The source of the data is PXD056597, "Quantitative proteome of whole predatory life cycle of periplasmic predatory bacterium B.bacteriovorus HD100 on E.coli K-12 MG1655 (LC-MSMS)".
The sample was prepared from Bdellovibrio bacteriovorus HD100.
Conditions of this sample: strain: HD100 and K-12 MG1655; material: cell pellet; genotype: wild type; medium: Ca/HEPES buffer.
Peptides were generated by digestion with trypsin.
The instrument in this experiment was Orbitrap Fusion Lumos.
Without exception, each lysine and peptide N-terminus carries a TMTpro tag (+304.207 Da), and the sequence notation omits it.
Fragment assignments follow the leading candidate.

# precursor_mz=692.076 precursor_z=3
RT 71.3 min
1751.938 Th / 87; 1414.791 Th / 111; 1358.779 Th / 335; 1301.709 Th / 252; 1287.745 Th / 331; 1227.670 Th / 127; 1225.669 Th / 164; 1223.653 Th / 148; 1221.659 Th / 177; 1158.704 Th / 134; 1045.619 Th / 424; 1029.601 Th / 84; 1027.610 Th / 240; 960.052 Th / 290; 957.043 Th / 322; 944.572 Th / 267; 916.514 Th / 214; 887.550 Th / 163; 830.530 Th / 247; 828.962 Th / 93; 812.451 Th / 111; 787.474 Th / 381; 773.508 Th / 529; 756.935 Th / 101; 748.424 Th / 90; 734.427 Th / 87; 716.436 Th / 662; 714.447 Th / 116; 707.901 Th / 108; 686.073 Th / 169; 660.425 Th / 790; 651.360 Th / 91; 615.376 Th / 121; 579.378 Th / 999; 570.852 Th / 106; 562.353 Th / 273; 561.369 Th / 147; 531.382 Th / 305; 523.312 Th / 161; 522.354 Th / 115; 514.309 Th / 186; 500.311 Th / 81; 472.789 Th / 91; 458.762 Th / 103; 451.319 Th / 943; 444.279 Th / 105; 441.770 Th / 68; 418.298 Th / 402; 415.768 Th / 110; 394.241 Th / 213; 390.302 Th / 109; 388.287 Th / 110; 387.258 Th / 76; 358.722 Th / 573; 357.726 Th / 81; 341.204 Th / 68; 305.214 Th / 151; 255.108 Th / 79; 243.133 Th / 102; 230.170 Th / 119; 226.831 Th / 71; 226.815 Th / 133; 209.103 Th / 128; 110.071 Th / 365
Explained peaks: y1+ (451.319), y2+ (579.378), y3+ (716.436), y3++ (358.722), y4+ (787.474), y4++ (394.241), y5+ (916.514), y5++ (458.762), y6+ (1029.601), y10+ (1301.709), y10++ (651.360), y11+ (1414.791), y11++ (707.901), y13++ (828.962), b1+ (418.298), b2+ (531.382), b3+ (660.425), b4+ (773.508), b5+ (830.530), b6+ (887.550), b7+ (944.572), b8+ (1045.619), b9+ (1158.704), b10+ (1287.745), b11+ (1358.779), b12++ (748.424), b13++ (812.451), y2-H2O+ (561.369), y2-NH3+ (562.353), y9-NH3+ (1227.670), b8-H2O+ (1027.610), a1+ (390.302), prec-H2O+++ (686.073), int. AH (209.103), int. LE (243.133), immonium H (110.071), whole tag (305.214)
Possible peptides: {"LLEIGGGTLEAHQK": 0.75, "LLEIGGGTIEAHQK": 0.25}
The sequence fits with Ile and with Leu.